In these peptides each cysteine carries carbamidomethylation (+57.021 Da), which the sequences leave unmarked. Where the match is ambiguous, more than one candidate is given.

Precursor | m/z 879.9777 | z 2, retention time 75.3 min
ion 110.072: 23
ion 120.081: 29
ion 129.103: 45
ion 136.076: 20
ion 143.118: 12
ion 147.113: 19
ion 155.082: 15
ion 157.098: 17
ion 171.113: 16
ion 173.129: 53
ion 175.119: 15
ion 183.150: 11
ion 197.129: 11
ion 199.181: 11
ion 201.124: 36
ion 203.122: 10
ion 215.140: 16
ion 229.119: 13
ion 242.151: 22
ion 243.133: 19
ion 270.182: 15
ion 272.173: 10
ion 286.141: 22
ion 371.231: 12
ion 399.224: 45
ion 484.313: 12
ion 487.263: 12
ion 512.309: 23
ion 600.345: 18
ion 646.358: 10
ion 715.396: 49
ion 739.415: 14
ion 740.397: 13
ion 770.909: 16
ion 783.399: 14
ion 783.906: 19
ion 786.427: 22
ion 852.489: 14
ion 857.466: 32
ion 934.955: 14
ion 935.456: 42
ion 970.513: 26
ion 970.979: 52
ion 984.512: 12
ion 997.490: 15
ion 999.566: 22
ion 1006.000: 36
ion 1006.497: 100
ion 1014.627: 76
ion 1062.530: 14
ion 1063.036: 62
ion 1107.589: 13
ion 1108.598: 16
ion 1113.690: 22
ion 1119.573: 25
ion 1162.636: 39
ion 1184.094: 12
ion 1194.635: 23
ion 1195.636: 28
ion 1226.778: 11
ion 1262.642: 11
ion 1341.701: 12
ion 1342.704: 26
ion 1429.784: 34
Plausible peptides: {"TVEPGIYFINHLLDK": "99%"}
Theoretical neutral mass: 1757.9352 Da | Share of listed intensity explained: 28% | Protein: Xaa-Pro dipeptidase (pepd, Q7SXT5) | Position in protein: 411-425 | Taxon: Danio rerio | Specificity: one end was not made by the enzyme | Order not fixed by the main ion series: T1-V2, P4-I6, N10-D14
Annotated peaks:
ion 110.072: 23 (immonium H)
ion 120.081: 29 (immonium F)
ion 129.103: 45 (y1-H2O)
ion 136.076: 20 (immonium Y)
ion 143.118: 12 (unknown)
ion 147.113: 19 (y1)
ion 155.082: 15 (unknown)
ion 157.098: 17 (unknown)
ion 171.113: 16 (unknown)
ion 173.129: 53 (a2)
ion 175.119: 15 (unknown)
ion 183.150: 11 (unknown)
ion 197.129: 11 (unknown)
ion 199.181: 11 (unknown)
ion 201.124: 36 (b2)
ion 203.122: 10 (unknown)
ion 215.140: 16 (unknown)
ion 229.119: 13 (unknown)
ion 242.151: 22 (unknown)
ion 243.133: 19 (unknown)
ion 270.182: 15 (unknown)
ion 272.173: 10 (unknown)
ion 286.141: 22 (unknown)
ion 371.231: 12 (unknown)
ion 399.224: 45 (unknown)
ion 484.313: 12 (unknown)
ion 487.263: 12 (unknown)
ion 512.309: 23 (unknown)
ion 600.345: 18 (unknown)
ion 646.358: 10 (unknown)
ion 715.396: 49 (y12²⁺)
ion 739.415: 14 (y6)
ion 740.397: 13 (b13-H2O²⁺)
ion 770.909: 16 (y13-H2O²⁺)
ion 783.399: 14 (unknown)
ion 783.906: 19 (unknown)
ion 786.427: 22 (unknown)
ion 852.489: 14 (y7)
ion 857.466: 32 (unknown)
ion 934.955: 14 (unknown)
ion 935.456: 42 (unknown)
ion 970.513: 26 (unknown)
ion 970.979: 52 (unknown)
ion 984.512: 12 (unknown)
ion 997.490: 15 (unknown)
ion 999.566: 22 (y8)
ion 1006.000: 36 (unknown)
ion 1006.497: 100 (unknown)
ion 1014.627: 76 (unknown)
ion 1062.530: 14 (unknown)
ion 1063.036: 62 (unknown)
ion 1107.589: 13 (unknown)
ion 1108.598: 16 (unknown)
ion 1113.690: 22 (unknown)
ion 1119.573: 25 (unknown)
ion 1162.636: 39 (y9)
ion 1184.094: 12 (unknown)
ion 1194.635: 23 (unknown)
ion 1195.636: 28 (unknown)
ion 1226.778: 11 (unknown)
ion 1262.642: 11 (unknown)
ion 1341.701: 12 (unknown)
ion 1342.704: 26 (unknown)
ion 1429.784: 34 (y12)

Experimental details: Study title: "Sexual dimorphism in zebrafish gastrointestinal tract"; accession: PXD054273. The sample was prepared from Danio rerio. The sample: material: gastrointestinal tract. Enzyme: trypsin. The measurements used Q Exactive HF as the mass spectrometer and HCD for fragmentation.